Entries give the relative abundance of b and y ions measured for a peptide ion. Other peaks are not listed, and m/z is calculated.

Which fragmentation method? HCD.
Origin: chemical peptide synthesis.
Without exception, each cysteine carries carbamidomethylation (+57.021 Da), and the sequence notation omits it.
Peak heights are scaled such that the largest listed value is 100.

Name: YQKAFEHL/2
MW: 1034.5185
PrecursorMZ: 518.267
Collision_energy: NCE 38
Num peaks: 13
132.102 4 y1
269.161 100 y2
292.129 20 b2
372.706 3 y6++
398.203 19 y3
420.224 2 b3
452.719 1 b7++
491.261 5 b4
545.272 19 y4
616.309 31 y5
744.404 27 y6
767.372 2 b6
872.462 1 y7

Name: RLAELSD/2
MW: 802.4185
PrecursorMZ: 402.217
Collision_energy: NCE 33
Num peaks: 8
134.045 35 y1
221.077 29 y2
270.192 2 b2
335.698 1 b6++
341.230 12 b3
470.272 100 b4
583.356 39 b5
670.388 11 b6

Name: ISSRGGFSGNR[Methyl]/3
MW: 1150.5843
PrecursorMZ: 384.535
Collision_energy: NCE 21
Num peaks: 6
201.123 2 b2
360.199 2 y3
447.231 3 y4
476.241 21 y9++
519.757 100 y10++
705.368 1 b7

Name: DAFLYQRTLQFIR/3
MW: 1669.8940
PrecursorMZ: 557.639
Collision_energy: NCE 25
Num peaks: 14
175.119 1 y1
187.071 13 b2
334.140 22 b3
435.271 3 y3
447.224 5 b4
467.285 5 y7++
531.314 20 y8++
563.330 8 y4
612.846 100 y9++
669.388 85 y10++
676.414 2 y5
742.922 65 y11++
777.462 1 y6
778.441 1 y12++

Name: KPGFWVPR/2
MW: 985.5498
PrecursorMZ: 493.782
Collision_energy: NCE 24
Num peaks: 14
175.119 3 y1
226.155 22 b2
272.172 8 y2
283.176 1 b3
352.698 1 y5++
371.240 6 y3
429.735 90 y7++
557.319 19 y4
616.324 2 b5
704.388 10 y5
715.393 7 b6
761.409 47 y6
812.445 1 b7
858.462 100 y7

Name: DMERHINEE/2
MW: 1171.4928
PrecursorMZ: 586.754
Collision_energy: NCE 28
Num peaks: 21
148.060 14 y1
247.075 4 b2
277.103 8 y2
321.148 3 y5++
335.142 6 b5++
391.146 23 y3
391.684 8 b6++
399.199 3 y6++
448.706 66 b7++
463.720 8 y7++
504.230 9 y4
513.227 100 b8++
529.240 16 y8++
532.218 10 b4
641.289 9 y5
669.277 34 b5
782.361 54 b6
797.390 11 y6
896.404 18 b7
926.433 22 y7
1025.447 3 b8

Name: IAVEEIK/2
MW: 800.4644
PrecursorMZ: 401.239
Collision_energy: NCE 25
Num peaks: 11
147.113 6 y1
185.128 32 b2
260.197 14 y2
284.197 2 b3
309.179 3 y5++
389.239 5 y3
413.239 2 b4
518.282 17 y4
542.282 2 b5
617.350 91 y5
688.388 100 y6

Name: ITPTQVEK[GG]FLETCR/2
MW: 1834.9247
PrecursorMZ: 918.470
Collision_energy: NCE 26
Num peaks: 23
175.119 2 y1
215.139 4 b2
335.150 2 y2
436.197 7 y3
541.298 2 b5
565.240 9 y4
640.366 3 b6
678.324 4 y5
712.354 2 y10++
762.877 2 y11++
769.409 2 b7
811.404 100 y12++
825.392 8 y6
861.928 13 y13++
1011.547 3 b8
1067.530 6 y7
1158.615 2 b9
1196.573 10 y8
1271.699 2 b10
1295.641 7 y9
1423.700 2 y10
1524.748 1 y11
1621.800 3 y12

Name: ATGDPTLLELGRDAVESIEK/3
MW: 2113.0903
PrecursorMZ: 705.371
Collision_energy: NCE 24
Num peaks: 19
147.113 2 y1
173.092 41 b2
276.155 1 y2
345.140 24 b4
476.271 2 y4
543.241 1 b6
552.288 1 y10++
605.314 2 y5
608.830 2 y11++
656.325 2 b7
670.346 2 b13++
673.352 7 y12++
729.894 9 y13++
786.436 5 y14++
836.959 8 y15++
885.486 100 y16++
942.999 10 y17++
971.510 87 y18++
1022.034 4 y19++

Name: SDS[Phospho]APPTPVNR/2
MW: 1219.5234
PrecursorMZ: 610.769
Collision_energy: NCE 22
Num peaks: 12
175.119 3 y1
203.066 2 b2
289.162 2 y2
370.065 3 b3
390.722 100 y7++
441.102 3 b4
485.283 26 y4
509.740 2 y9++
683.383 16 y6
736.255 5 b7
780.436 71 y7
851.473 4 y8